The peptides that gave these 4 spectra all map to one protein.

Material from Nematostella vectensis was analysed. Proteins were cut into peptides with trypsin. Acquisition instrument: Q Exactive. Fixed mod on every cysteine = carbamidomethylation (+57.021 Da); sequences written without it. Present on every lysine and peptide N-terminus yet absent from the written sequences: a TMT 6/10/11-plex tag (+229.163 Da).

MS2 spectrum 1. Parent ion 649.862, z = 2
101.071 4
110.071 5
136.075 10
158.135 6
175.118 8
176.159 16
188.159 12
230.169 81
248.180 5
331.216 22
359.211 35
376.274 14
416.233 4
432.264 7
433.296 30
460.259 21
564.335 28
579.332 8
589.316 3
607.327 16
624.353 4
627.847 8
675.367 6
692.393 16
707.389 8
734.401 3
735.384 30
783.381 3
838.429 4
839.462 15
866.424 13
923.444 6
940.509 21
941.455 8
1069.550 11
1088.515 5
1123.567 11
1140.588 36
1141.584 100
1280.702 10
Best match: ETFQMGK
How sure: 99%
Close rivals: none in contention
Explained peaks: 101.071 is Imm-Q | 230.169 is tag ion | 331.216 is a1 | 359.211 is b1 | 376.274 is y1 | 432.264 is a2 | 433.296 is y2 | 460.259 is b2 | 564.335 is y3 | 579.332 is a3 | 589.316 is b3-H2O | 607.327 is b3 | 675.367 is y4-NH3 | 692.393 is y4 | 707.389 is a4 | 735.384 is b4 | 838.429 is a5 | 839.462 is y5 | 866.424 is b5 | 923.444 is b6 | 940.509 is y6

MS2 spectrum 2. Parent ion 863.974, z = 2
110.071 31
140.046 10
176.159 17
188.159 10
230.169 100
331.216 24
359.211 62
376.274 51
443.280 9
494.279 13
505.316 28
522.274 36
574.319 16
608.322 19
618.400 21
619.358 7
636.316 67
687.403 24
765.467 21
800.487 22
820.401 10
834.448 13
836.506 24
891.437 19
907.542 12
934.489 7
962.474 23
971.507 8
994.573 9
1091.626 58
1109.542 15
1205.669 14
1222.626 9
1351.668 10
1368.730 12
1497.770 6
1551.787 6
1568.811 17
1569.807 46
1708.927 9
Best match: EYNPSAAFLEK
How sure: 99%
Close rivals: none in contention
Explained peaks: 230.169 is tag ion | 331.216 is a1 | 359.211 is b1 | 376.274 is y1 | 494.279 is a2 | 505.316 is y2 | 522.274 is b2 | 608.322 is a3 | 618.400 is y3 | 636.316 is b3 | 765.467 is y4 | 820.401 is b5 | 836.506 is y5 | 891.437 is b6 | 907.542 is y6 | 962.474 is b7 | 994.573 is y7 | 1091.626 is y8 | 1109.542 is b8 | 1205.669 is y9 | 1222.626 is b9 | 1351.668 is b10 | 1368.730 is y10

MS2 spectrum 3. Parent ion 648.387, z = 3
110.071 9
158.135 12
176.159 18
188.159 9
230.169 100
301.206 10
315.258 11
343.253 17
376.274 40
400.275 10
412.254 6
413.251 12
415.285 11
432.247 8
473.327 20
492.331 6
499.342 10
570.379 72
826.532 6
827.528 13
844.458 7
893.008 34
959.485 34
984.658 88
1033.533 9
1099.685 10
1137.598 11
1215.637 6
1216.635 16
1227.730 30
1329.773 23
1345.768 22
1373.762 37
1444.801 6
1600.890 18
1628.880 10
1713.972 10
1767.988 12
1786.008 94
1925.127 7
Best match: LGVDTEDGKPPK
How sure: 99%
Close rivals: none in contention
Explained peaks: 230.169 is tag ion | 315.258 is a1 | 343.253 is b1 | 376.274 is y1 | 400.275 is b2 | 415.285 is internal GK | 473.327 is y2 | 499.342 is b3 | 570.379 is y3 | 844.458 is b6 | 959.485 is b7 | 984.658 is y5 | 1099.685 is y6 | 1329.773 is y8 | 1345.768 is a9 | 1373.762 is b9 | 1444.801 is y9 | 1600.890 is y11

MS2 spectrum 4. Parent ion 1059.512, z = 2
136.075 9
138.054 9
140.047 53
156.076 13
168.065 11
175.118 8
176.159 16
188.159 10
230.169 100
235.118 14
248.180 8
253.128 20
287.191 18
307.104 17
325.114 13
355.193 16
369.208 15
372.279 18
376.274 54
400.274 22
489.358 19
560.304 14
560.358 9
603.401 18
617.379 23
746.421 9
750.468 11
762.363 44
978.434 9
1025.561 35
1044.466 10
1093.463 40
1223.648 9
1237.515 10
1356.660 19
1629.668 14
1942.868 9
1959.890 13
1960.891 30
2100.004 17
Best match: GICSDSEDGSMFNLK
How sure: 99%
Close rivals: none in contention
Explained peaks: 230.169 is tag ion | 287.191 is b1 | 372.279 is a2 | 376.274 is y1 | 400.274 is b2 | 489.358 is y2 | 560.304 is b3 | 603.401 is y3 | 750.468 is y4 | 762.363 is b5 | 978.434 is b7 | 1025.561 is y7 | 1093.463 is b8 | 1237.515 is b10 | 1356.660 is y10 | 1629.668 is b13

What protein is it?
UDENN domain-containing protein (NEMVEDRAFT_v1g187863, A7SBG2).

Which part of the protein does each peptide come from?
GICSDSEDGSMFNLK (91-105), EYNPSAAFLEK (106-116), ETFQMGK (227-233), LGVDTEDGKPPK (274-285).

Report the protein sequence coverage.
They cover 45 of 314 residues (14%).